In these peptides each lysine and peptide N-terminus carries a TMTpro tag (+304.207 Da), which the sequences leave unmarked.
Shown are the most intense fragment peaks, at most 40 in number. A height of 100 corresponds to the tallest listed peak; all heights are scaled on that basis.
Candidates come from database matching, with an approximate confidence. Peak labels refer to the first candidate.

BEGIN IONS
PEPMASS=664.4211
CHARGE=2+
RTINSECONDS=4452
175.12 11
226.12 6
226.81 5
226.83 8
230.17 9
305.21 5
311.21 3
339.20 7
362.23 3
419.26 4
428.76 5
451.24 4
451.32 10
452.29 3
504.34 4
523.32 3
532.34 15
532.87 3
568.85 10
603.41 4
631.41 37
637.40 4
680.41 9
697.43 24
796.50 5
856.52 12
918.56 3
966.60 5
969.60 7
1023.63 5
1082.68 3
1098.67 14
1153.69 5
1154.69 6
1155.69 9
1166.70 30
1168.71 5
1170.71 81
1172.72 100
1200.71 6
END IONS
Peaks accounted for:
- 175.12: y1
- 226.12: PGA internal
- 305.21: whole tag
- 339.20: PGAL internal
- 362.23: b1
- 419.26: b2
- 452.29: PGALL internal
- 504.34: a3
- 523.32: PGALLA internal
- 532.34: b3
- 603.41: a4
- 631.41: b4
- 680.41: y7-NH3
- 697.43: y7
- 796.50: y8
- 856.52: b7
- 966.60: y10
- 969.60: b8
- 1082.68: b9
Proposed peptide: GGLVPGALLAR (prob. 0.99)
Modified residues: only the fixed ones | Formula: C54[13C]7H107N15[15N]2O15 | Precursor error: -2.4 ppm | Share of listed intensity explained: 34% | Bond coverage: 8 of 10 | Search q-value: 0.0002 | Neutral mass: 1326.828 Da

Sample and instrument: The proteins were cleaved with trypsin. Instrument of acquisition: Orbitrap Fusion Lumos.